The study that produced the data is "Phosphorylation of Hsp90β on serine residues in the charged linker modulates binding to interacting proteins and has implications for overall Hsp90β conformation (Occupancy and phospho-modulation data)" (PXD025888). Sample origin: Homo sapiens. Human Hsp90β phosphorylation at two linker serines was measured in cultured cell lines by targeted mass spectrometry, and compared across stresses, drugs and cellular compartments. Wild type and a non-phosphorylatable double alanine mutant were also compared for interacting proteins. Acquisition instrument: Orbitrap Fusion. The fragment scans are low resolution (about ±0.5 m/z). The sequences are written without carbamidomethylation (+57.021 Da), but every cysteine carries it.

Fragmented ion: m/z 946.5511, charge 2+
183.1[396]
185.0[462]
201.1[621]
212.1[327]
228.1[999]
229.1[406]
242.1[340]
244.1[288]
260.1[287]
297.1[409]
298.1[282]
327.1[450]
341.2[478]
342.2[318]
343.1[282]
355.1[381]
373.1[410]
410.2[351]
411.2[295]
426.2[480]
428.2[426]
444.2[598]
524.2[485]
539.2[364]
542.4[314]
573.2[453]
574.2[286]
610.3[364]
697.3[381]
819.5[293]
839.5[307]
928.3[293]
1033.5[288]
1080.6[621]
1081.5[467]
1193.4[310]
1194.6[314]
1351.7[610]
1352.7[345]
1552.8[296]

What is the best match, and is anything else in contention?
INLSLSALGNVISALVDGK[+8.0142] (very high, 99%)

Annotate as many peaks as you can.
212.1 -> y2 | 228.1 -> b2 | 327.1 -> y3 | 341.2 -> b3 | 410.2 -> b4-H2O | 426.2 -> y4 | 428.2 -> b4 | 524.2 -> b5-NH3 | 539.2 -> y5 | 610.3 -> y6 | 697.3 -> y7 | 1080.6 -> y11 | 1081.5 -> y11 isotope | 1351.7 -> y14 | 1352.7 -> y14 isotope

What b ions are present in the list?
b2, b3 and b4.

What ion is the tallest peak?
Ion: b2. m/z: 228.1. Corresponds to the first 2 residues (IN), charge 1+.

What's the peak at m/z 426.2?
m/z 426.2 is labelled y4, which refers to the last 4 residues (VDGK), charge 1+.